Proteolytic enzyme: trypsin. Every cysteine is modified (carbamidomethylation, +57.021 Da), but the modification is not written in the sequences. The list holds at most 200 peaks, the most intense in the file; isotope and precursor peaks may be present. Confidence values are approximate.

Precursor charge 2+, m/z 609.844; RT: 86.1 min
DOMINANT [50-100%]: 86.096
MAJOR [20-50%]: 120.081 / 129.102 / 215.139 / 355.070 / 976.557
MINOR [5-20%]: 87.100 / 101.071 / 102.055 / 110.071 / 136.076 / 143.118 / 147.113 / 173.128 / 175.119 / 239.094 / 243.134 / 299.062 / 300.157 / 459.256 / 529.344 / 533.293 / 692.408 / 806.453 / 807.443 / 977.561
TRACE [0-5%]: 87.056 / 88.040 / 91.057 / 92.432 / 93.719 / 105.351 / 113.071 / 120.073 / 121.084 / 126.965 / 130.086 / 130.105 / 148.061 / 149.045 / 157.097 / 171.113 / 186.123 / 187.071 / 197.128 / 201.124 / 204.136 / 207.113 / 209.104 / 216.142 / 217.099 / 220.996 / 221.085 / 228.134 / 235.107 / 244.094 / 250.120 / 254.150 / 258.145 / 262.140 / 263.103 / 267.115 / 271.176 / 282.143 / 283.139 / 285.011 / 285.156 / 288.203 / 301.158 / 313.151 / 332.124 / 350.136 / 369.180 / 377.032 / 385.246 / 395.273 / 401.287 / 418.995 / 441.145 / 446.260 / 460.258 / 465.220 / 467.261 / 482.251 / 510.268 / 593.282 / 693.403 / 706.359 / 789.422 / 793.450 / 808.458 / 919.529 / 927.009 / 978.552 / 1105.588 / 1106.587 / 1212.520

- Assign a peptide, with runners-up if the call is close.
  LEGLNYQILR - 0.99

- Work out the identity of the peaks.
  175.12  y1
288.20  y2
401.29  y3
529.34  y4
692.41  y5
806.45  y6
919.53  y7
976.56  y8
1105.59  y9
243.13  b2
300.16  b3
271.18  y2-NH3
789.42  y6-NH3
282.14  b3-H2O
215.14  a2
143.12  internal-GL-CO
171.11  internal-GL
187.07  internal-EG
228.13  internal-LN
285.16  internal-GLN
86.10  Imm-L/I
87.06  Imm-N
101.07  Imm-Q
102.06  Imm-E
136.08  Imm-Y
87.10  Imm-L/I iso1
216.14  a2 iso1
301.16  b3 iso1
693.40  y5 iso1
807.44  y6 iso1
808.46  y6 iso2
977.56  y8 iso1
978.55  y8 iso2
1106.59  y9 iso1

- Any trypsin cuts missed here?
  It has none.

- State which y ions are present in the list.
  y1, y2, y3, y4, y5, y6, y7, y8 and y9.

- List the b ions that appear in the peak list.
  b2 and b3.

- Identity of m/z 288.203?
  The peak at m/z 288.203 belongs to y2, i.e. the last 2 residues (LR), charge 1+.